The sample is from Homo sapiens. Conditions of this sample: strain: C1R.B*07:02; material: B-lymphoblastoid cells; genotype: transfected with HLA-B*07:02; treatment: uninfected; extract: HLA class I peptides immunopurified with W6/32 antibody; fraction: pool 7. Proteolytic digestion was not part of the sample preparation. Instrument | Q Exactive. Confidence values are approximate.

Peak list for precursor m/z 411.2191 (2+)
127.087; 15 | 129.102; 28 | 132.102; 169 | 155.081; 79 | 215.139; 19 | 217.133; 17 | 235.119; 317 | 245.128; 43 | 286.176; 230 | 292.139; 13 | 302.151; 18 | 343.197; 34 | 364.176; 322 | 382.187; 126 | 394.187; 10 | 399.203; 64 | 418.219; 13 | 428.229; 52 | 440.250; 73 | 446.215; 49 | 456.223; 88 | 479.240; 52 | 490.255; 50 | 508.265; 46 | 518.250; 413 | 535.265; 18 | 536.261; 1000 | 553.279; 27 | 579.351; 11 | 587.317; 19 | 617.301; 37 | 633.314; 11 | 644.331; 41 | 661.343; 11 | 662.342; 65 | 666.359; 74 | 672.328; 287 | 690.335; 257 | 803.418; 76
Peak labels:
int. PG-CO: 127.09
y1: 132.10
int. PG: 155.08
int. PF-CO: 217.13
b2: 235.12
int. PF: 245.13
y3: 286.18
int. FPG: 302.15
y4: 343.20
b3-H2O: 364.18
b3: 382.19
int. PFPG: 399.20
y5: 440.25
b4: 479.24
a5: 508.27
b5-H2O: 518.25
b5: 536.26
int. PFPGPG: 553.28
y6: 587.32
b6: 633.31
a7: 662.34
b7-H2O: 672.33
b7: 690.34
Peptide call: HPFPGPGL
Reliability: firm, 99%
Modified residues: none; Calculated mass: 820.4232 Da; Cleavages seen: 6 of 7; Source protein: GMP synthase [glutamine-hydrolyzing] (GMPS, P49915); Residues: 436-443; Organism: Homo sapiens; Stretches of unproven order: H1-P2